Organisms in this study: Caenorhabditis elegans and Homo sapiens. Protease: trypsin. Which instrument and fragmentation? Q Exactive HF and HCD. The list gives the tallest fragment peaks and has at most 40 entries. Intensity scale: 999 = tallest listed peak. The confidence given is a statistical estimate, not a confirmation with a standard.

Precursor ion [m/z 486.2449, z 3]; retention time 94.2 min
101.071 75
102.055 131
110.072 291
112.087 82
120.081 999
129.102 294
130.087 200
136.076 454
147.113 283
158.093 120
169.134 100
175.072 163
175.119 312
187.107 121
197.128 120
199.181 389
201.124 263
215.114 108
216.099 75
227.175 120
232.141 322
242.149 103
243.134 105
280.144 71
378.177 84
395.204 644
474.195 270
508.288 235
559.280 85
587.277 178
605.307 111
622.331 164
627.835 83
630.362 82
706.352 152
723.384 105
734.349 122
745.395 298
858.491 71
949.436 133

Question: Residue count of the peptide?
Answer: Number of residues: 12.

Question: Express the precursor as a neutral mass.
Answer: Result 1455.713 Da; calc: (m/z − 1.00728) × 3.

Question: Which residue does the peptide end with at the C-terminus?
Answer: Arginine, R.

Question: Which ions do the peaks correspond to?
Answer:
175.12  y1
232.14  y2
395.20  y3
508.29  y4
622.33  y5
723.38  y6
627.84  y10^2+
474.20  b4
587.28  b5
734.35  b6
949.44  b8
158.09  y1-NH3
215.11  y2-NH3
378.18  y3-NH3
605.31  y5-NH3
706.35  y6-NH3
175.07  a2
559.28  a5
216.10  TN internal
112.09  imm(R-NH3)
120.08  imm(F)
136.08  imm(Y)

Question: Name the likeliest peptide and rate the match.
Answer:
  DSDRIFTNLYGR - firm

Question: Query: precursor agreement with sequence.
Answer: Error +1.5 ppm vs. calculated m/z 486.2442.